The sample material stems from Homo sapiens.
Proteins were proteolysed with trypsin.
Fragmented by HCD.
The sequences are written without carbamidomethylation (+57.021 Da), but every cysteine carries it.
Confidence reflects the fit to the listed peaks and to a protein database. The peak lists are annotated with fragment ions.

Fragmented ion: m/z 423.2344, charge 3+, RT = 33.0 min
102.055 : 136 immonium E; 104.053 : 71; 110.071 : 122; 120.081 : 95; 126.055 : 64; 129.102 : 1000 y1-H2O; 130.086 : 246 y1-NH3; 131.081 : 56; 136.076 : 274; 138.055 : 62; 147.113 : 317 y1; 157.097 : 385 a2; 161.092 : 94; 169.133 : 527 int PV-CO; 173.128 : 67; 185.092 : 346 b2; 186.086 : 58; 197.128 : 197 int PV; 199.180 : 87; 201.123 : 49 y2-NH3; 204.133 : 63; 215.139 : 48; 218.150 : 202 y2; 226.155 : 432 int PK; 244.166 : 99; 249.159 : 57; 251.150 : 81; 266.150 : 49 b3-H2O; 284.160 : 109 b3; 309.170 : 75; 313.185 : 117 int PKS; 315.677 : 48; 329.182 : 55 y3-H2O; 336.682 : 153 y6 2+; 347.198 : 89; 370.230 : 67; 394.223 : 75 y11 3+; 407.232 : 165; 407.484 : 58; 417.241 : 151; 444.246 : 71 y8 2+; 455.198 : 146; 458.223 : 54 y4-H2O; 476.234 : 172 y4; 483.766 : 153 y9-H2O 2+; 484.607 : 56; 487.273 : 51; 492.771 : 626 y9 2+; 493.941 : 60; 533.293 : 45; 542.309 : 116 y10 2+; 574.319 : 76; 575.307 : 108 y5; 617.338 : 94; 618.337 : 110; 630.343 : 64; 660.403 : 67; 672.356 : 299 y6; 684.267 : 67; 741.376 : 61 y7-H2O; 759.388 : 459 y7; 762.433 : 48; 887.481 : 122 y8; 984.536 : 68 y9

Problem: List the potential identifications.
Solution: SPVPKSPVEEAK
Reliability: confident, 99%
Next best: none in contention